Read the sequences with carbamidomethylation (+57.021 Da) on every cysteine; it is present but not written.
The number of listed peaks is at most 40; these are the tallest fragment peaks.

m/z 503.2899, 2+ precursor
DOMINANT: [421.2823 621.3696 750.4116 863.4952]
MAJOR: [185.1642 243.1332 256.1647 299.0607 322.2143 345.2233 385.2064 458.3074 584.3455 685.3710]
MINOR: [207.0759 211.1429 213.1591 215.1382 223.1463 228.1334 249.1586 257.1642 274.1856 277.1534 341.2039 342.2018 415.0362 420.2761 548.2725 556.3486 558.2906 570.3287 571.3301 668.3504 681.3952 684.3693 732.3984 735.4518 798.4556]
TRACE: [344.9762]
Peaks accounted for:
  274.1856 y2 +VR
  345.2233 y3 +A
  458.3074 y4 +L
  621.3696 y5 +Y
  750.4116 y6 +E
  863.4952 y7 +L
  256.1647 b2 +(carb)-VL
  385.2064 b3 +E
  548.2725 b4 +Y
  215.1382 internal LE-CO
  243.1332 internal LE
  249.1586 internal YL-CO
  277.1534 internal YL
Candidate: (carb)-VLEYLAVR
P(correct): 0.99
Molecular formula: C46H76N12O13; Calculated monoisotopic mass: 1004.5655 Da; Bonds covered: 6 of 7; Protein match: Lon protease homolog 2, peroxisomal (LONP2, Q86WA8); Position in protein: 353-360; Organism: Homo sapiens; Order taken from the database: V7-R8

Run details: Taxon: Homo sapiens. Recorded for this sample: strain: BT-474; material: cultured breast cancer cells; extract: full proteome, hydrophilic strong anion exchange fractionation; fraction: 12. Proteolytic enzyme: trypsin. These are HCD spectra.